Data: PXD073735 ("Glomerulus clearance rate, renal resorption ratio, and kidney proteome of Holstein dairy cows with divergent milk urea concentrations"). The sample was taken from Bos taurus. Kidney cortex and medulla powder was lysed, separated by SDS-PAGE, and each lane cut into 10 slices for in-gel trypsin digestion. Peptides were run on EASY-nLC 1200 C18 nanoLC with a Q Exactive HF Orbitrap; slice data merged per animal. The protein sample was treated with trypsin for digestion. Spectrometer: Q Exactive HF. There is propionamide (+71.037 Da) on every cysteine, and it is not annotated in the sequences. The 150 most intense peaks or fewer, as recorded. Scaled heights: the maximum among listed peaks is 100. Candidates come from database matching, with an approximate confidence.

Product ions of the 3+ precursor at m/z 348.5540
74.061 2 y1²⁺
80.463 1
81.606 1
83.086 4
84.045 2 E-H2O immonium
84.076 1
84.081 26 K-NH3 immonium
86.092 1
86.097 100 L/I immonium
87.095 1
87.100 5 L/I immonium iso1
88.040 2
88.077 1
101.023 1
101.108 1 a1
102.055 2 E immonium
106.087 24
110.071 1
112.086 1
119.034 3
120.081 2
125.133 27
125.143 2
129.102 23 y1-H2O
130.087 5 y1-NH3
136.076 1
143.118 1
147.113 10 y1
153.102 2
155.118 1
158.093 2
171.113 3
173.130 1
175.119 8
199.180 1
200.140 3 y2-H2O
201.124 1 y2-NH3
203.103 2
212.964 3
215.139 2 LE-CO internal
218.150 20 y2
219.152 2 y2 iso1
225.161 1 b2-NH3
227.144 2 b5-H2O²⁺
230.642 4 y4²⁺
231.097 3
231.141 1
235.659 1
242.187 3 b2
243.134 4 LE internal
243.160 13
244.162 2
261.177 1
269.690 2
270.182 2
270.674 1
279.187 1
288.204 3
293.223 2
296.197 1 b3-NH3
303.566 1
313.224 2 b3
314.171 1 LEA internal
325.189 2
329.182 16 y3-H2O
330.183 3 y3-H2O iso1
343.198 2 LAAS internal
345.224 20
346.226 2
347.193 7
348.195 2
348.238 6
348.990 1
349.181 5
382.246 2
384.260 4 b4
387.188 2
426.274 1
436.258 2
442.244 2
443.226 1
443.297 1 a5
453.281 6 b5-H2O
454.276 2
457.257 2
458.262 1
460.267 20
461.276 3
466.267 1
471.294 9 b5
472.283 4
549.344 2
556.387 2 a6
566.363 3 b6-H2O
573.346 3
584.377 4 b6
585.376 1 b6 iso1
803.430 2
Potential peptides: {"KLAASLLEAK": 0.99}
PTMs: none; Elemental formula: C47H86N12O14; Calculated mass: 1042.6386 Da; Bonds covered: 7 of 9; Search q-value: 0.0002; Stretches of unproven order: K1-L2, L7-E8